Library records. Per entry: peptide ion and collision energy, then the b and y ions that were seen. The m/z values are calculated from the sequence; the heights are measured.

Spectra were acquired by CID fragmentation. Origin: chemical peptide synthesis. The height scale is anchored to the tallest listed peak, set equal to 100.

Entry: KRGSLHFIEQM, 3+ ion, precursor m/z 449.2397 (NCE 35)
(150.058 11) [y1]
(171.616 1) [b3++]
(215.132 1) [b4++]
(271.674 1) [b5++]
(278.117 2) [y2]
(285.203 1) [b2]
(340.204 5) [b6++]
(407.159 1) [y3]
(413.738 5) [b7++]
(459.231 1) [y7++]
(470.280 13) [b8++]
(520.244 1) [y4]
(534.801 36) [b9++]
(542.341 1) [b5]
(598.830 100) [b10++]
(667.312 1) [y5]
(679.400 1) [b6]
(804.371 1) [y6]
(826.468 1) [b7]
(939.552 1) [b8]
(1068.595 1) [b9]

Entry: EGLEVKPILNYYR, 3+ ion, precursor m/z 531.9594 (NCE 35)
(175.119 3) [y1]
(187.071 2) [b2]
(251.126 2) [y3++]
(300.155 4) [b3]
(308.148 22) [y4++]
(328.684 1) [b6++]
(338.182 23) [y2]
(364.690 30) [y5++]
(421.232 1) [y6++]
(429.198 5) [b4]
(433.753 1) [b8++]
(469.758 33) [y7++]
(490.295 2) [b9++]
(501.246 34) [y3]
(533.806 10) [y8++]
(547.316 1) [b10++]
(583.340 100) [y9++]
(615.289 89) [y4]
(647.861 55) [y10++]
(656.361 1) [b6]
(704.403 8) [y11++]
(728.373 24) [y5]
(732.914 3) [y12++]
(753.414 1) [b7]
(841.457 7) [y6]
(866.498 1) [b8]
(938.509 17) [y7]
(979.582 1) [b9]

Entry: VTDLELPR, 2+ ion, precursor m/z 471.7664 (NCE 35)
(175.119 3) [y1]
(201.123 34) [b2]
(272.172 29) [y2]
(314.195 1) [y5++]
(316.150 14) [b3]
(371.708 3) [y6++]
(385.256 35) [y3]
(422.232 9) [y7++]
(429.234 21) [b4]
(514.298 51) [y4]
(558.277 20) [b5]
(627.382 19) [y5]
(671.361 16) [b6]
(742.409 100) [y6]
(768.414 1) [b7]
(843.457 12) [y7]

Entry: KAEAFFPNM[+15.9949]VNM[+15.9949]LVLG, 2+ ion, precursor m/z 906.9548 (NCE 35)
(288.192 1) [y3]
(329.182 2) [b3]
(400.219 4) [b4]
(401.276 2) [y4]
(453.229 1) [b8++]
(547.287 56) [b5]
(548.311 18) [y5]
(576.281 1) [b10++]
(633.303 1) [b11++]
(662.354 3) [y6]
(694.356 85) [b6]
(706.820 7) [b12++]
(761.423 2) [y7]
(763.363 28) [b13++]
(791.409 4) [b7]
(812.897 100) [b14++]
(869.439 93) [b15++]
(908.458 1) [y8]
(1022.501 1) [y9]
(1052.487 3) [b9]
(1119.554 44) [y10]
(1151.555 8) [b10]
(1265.598 2) [b11]
(1266.622 17) [y11]
(1412.634 2) [b12]
(1413.691 4) [y12]
(1484.728 1) [y13]
(1525.718 3) [b13]
(1613.770 1) [y14]
(1624.786 1) [b14]
(1684.807 1) [y15]

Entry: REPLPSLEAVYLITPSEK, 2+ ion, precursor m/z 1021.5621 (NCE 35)
(286.151 1) [b2]
(363.187 6) [y3]
(383.204 1) [b3]
(460.240 56) [y4]
(496.288 9) [b4]
(497.272 11) [b9++]
(525.297 2) [y9++]
(546.806 6) [b10++]
(561.288 37) [y5]
(593.341 2) [b5]
(625.337 1) [y11++]
(628.338 12) [b11++]
(674.372 13) [y6]
(680.373 4) [b6]
(684.880 9) [b12++]
(725.395 1) [y13++]
(741.422 3) [b13++]
(773.922 1) [y14++]
(787.456 16) [y7]
(791.946 10) [b14++]
(793.457 5) [b7]
(830.464 1) [y15++]
(840.472 3) [b15++]
(883.988 3) [b16++]
(922.499 19) [b8]
(943.511 1) [y17++]
(948.509 8) [b17++]
(950.519 23) [y8]
(993.536 62) [b9]
(1049.588 5) [y9]
(1092.605 40) [b10]
(1120.625 12) [y10]
(1249.667 4) [y11]
(1255.668 32) [b11]
(1362.751 2) [y12]
(1368.752 37) [b12]
(1449.784 1) [y13]
(1481.836 98) [b13]
(1546.836 11) [y14]
(1582.884 100) [b14]
(1679.937 2) [b15]
(1756.973 9) [y16]
(1766.969 3) [b16]
(1886.016 2) [y17]
(1896.011 6) [b17]

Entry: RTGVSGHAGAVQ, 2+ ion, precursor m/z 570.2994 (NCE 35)
(246.145 5) [y2]
(258.156 2) [b2]
(315.178 1) [b3]
(317.182 1) [y3]
(320.164 1) [y7++]
(348.183 3) [b7++]
(363.680 1) [y8++]
(374.203 2) [y4]
(383.701 5) [b8++]
(412.212 19) [b9++]
(414.246 5) [b4]
(441.725 2) [y10++]
(445.241 5) [y5]
(447.731 96) [b10++]
(492.249 5) [y11++]
(497.265 100) [b11++]
(501.278 3) [b5]
(558.299 10) [b6]
(582.299 2) [y6]
(639.321 2) [y7]
(695.358 16) [b7]
(726.353 3) [y8]
(766.395 12) [b8]
(823.417 4) [b9]
(825.421 1) [y9]
(882.443 1) [y10]
(894.454 13) [b10]
(983.490 1) [y11]
(993.522 16) [b11]

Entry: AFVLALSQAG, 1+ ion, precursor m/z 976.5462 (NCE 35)
(318.181 1) [b3]
(362.167 1) [y4]
(431.265 2) [b4]
(475.251 7) [y5]
(502.302 8) [b5]
(546.288 6) [y6]
(615.386 19) [b6]
(659.372 5) [y7]
(702.419 21) [b7]
(758.441 2) [y8]
(830.477 43) [b8]
(901.514 100) [b9]
(905.509 1) [y9]

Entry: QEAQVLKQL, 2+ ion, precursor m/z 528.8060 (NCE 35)
(251.173 3) [y4++]
(258.108 13) [b2]
(260.160 36) [y2]
(329.146 16) [b3]
(364.737 4) [y6++]
(388.255 100) [y3]
(399.229 9) [b7++]
(400.255 6) [y7++]
(457.204 10) [b4]
(463.259 90) [b8++]
(464.777 3) [y8++]
(501.340 64) [y4]
(556.273 21) [b5]
(600.408 43) [y5]
(669.357 48) [b6]
(728.466 11) [y6]
(797.452 64) [b7]
(799.504 33) [y7]
(925.510 8) [b8]
(928.546 1) [y8]

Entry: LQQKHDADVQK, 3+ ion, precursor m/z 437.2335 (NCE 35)
(147.113 20) [y1]
(242.150 31) [b2]
(245.137 1) [y4++]
(275.171 1) [y2]
(318.185 11) [b5++]
(370.208 8) [b3]
(374.240 55) [y3]
(375.698 48) [b6++]
(406.698 42) [y7++]
(411.217 15) [b7++]
(468.730 81) [b8++]
(470.746 23) [y8++]
(489.267 22) [y4]
(518.265 42) [b9++]
(534.775 100) [y9++]
(560.304 35) [y5]
(582.294 46) [b10++]
(598.805 44) [y10++]
(675.331 36) [y6]
(812.390 19) [y7]
(821.426 1) [b7]
(940.485 2) [y8]
(1035.522 4) [b9]

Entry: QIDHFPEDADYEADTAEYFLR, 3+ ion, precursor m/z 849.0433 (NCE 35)
(242.150 2) [b2]
(247.622 1) [b4++]
(288.203 8) [y2]
(357.177 2) [b3]
(364.192 2) [y5++]
(369.682 1) [b6++]
(434.203 1) [b7++]
(435.271 26) [y3]
(450.235 3) [y7++]
(494.236 2) [b4]
(527.235 9) [b9++]
(543.267 3) [y9++]
(584.749 12) [b10++]
(598.335 59) [y4]
(607.788 3) [y10++]
(641.304 5) [b5]
(666.281 33) [b11++]
(689.320 11) [y11++]
(727.377 66) [y5]
(730.802 100) [b12++]
(738.357 7) [b6]
(766.320 66) [b13++]
(782.352 7) [y13++]
(798.414 50) [y6]
(823.834 58) [b14++]
(839.865 87) [y14++]
(867.400 9) [b7]
(874.358 56) [b15++]
(899.462 34) [y7]
(904.386 3) [y15++]
(909.876 50) [b16++]
(952.913 8) [y16++]
(974.398 82) [b17++]
(982.427 8) [b8]
(1014.489 56) [y8]
(1026.447 3) [y17++]
(1053.464 6) [b9]
(1055.929 75) [b18++]
(1085.526 64) [y9]
(1094.977 4) [y18++]
(1129.464 47) [b19++]
(1152.490 9) [y19++]
(1168.491 19) [b10]
(1186.005 42) [b20++]
(1209.032 5) [y20++]
(1214.569 16) [y10]
(1331.554 7) [b11]
(1377.632 2) [y11]
(1460.596 3) [b12]
(1531.634 1) [b13]
(1563.696 1) [y13]
(1646.661 2) [b14]
(1678.723 1) [y14]
(1747.708 1) [b15]

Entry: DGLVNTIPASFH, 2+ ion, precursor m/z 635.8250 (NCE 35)
(286.140 26) [b3]
(303.145 3) [y2]
(336.179 2) [y6++]
(385.208 20) [b4]
(386.703 6) [y7++]
(390.177 4) [y3]
(443.725 4) [y8++]
(461.214 5) [y4]
(493.259 12) [y9++]
(499.251 11) [b5]
(549.801 10) [y10++]
(558.267 100) [y5]
(600.299 83) [b6]
(671.351 21) [y6]
(713.383 37) [b7]
(772.399 24) [y7]
(810.436 5) [b8]
(881.473 5) [b9]
(886.442 55) [y8]
(968.505 6) [b10]
(985.510 19) [y9]
(1098.594 2) [y10]
(1115.573 10) [b11]
(1155.616 1) [y11]

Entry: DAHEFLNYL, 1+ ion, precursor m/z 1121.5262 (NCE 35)
(324.130 2) [b3]
(409.208 1) [y3]
(453.173 11) [b4]
(522.292 1) [y4]
(600.241 20) [b5]
(669.361 2) [y5]
(713.325 37) [b6]
(798.403 2) [y6]
(827.368 39) [b7]
(935.462 18) [y7]
(990.432 100) [b8]
(1006.499 5) [y8]

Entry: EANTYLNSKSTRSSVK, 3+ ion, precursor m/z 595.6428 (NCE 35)
(201.087 2) [b2]
(246.181 1) [y2]
(288.677 1) [y5++]
(315.130 2) [b3]
(333.213 1) [y3]
(339.201 1) [y6++]
(382.717 9) [y7++]
(416.178 2) [b4]
(420.245 1) [y4]
(446.764 4) [y8++]
(490.280 12) [y9++]
(511.251 1) [b9++]
(547.302 65) [y10++]
(576.346 1) [y5]
(603.844 95) [y11++]
(677.394 8) [y6]
(683.341 1) [b12++]
(685.375 99) [y12++]
(692.325 1) [b6]
(726.857 9) [b13++]
(735.899 44) [y13++]
(764.426 6) [y7]
(770.374 2) [b14++]
(792.921 100) [y14++]
(806.368 1) [b7]
(819.908 27) [b15++]
(828.439 8) [y15++]
(892.521 1) [y8]
(893.400 1) [b8]
(979.553 1) [y9]
(1021.495 1) [b9]
(1093.596 1) [y10]
(1108.527 1) [b10]
(1206.680 1) [y11]